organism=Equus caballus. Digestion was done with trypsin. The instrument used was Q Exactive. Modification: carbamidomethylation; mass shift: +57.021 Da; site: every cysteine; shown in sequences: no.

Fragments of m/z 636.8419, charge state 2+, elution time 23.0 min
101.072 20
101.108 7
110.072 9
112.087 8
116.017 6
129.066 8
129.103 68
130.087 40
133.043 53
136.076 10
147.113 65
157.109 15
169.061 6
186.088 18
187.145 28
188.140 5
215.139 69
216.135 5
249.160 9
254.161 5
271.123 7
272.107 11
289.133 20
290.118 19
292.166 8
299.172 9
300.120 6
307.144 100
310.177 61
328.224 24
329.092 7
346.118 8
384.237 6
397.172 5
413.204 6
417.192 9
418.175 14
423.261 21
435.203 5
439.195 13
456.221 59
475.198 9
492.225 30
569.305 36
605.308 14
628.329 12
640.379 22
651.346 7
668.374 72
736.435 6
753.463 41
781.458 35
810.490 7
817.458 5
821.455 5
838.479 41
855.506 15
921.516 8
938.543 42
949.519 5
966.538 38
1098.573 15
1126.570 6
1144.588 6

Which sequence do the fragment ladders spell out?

The 2+ precursor ion, m/z 636.8419, has neutral mass 1271.669 Da.

y-ion series, C-terminus onward, starting at 19.018 (water plus a proton):
y1 147.113: +128.095 = K
y2 307.144: +160.031 = C(+57.02)
y3 435.203: +128.059 = Q
y4 492.225: +57.022 = G
y5 605.308: +113.083 = L/I
y7 817.458: +212.150 = a gap, perhaps L/I + V
Final y -> MH+: 455.22 = an open gap

Starting from a proton (1.007), the b series reads from the N-terminus:
b2 254.161: +253.154 = a gap, perhaps P + R
b4 456.221: +202.060 = a gap, perhaps A + M, or D + S
b5 569.305: +113.084 = L/I
b6 668.374: +99.069 = V
b7 781.458: +113.084 = L/I
b8 838.479: +57.021 = G
b9 966.538: +128.059 = Q
b10 1126.570: +160.032 = C(+57.02)
From the end of the b ladder to the whole peptide (MH+, less water): 128.10 = K

That gives [gap 253.154][gap 202.060]LVLGQCK; these steps do not settle the rest. Mass does not tell L from I, so L stands for either.

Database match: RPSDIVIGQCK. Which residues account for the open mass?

The gap of 253.154 is RP, calculated 253.154.
The gap of 202.060 is SD, calculated 202.059.
Whole peptide: calculated 1271.666 Da, measured 1271.669.

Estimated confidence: 0.99
Peak annotations:
101.072	imm. Q
101.108	imm. K
112.087	imm. R-NH3
129.103	y1-H2O
130.087	y1-NH3
133.043	imm. C(cam)
147.113	y1
186.088	int GQ
254.161	b2
289.133	y2-H2O
290.118	y2-NH3
299.172	int IGQ
300.120	int PSD
307.144	y2
346.118	int GQC
413.204	int PSDI
417.192	y3-H2O
418.175	y3-NH3
435.203	y3
439.195	b4-NH3
456.221	b4
475.198	y4-NH3
492.225	y4
569.305	b5
605.308	y5
628.329	precursor-NH3 2+
640.379	a6
651.346	b6-NH3
668.374	b6
753.463	a7
781.458	b7
810.490	a8
817.458	y7
821.455	b8-NH3
838.479	b8
938.543	a9
949.519	b9-NH3
966.538	b9
1098.573	y10-H2O
1126.570	b10